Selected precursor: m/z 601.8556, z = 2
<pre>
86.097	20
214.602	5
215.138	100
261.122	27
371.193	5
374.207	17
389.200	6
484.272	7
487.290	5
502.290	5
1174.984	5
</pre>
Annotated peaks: {"86.097": "imm(L/I)", "215.138": "b2", "261.122": "int(PY)", "371.193": "b4-H2O", "374.207": "int(IPY)", "389.200": "b4", "484.272": "b5-H2O", "487.290": "int(LIPY)", "502.290": "b5"}
Possible identities:
1) ITSSLIPYIPV (prob. 90%)
Mods: none; Chemical formula: C58H95N11O16; Theoretical neutral mass: 1201.6958 Da; Precursor error: +0.7 ppm; Matched intensity: 95%; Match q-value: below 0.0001; Organism: Nezara viridula; Observed mass: 1201.697 Da

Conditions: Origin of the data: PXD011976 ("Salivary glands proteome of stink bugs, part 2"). Species: Nezara viridula. Salivary glands from four mature females dissected, crushed and sonicated in extraction buffer; reduced, alkylated, cleaned up with a 2D Clean-Up Kit, digested in solution with trypsin; LC-MS/MS on Q Exactive Plus, positive ion mode. Sample details: material: salivary glands; sex and stage: mature female; extract: soluble protein extract, trypsin digest. Proteolytic enzyme: trypsin. Instrument = Q Exactive Plus.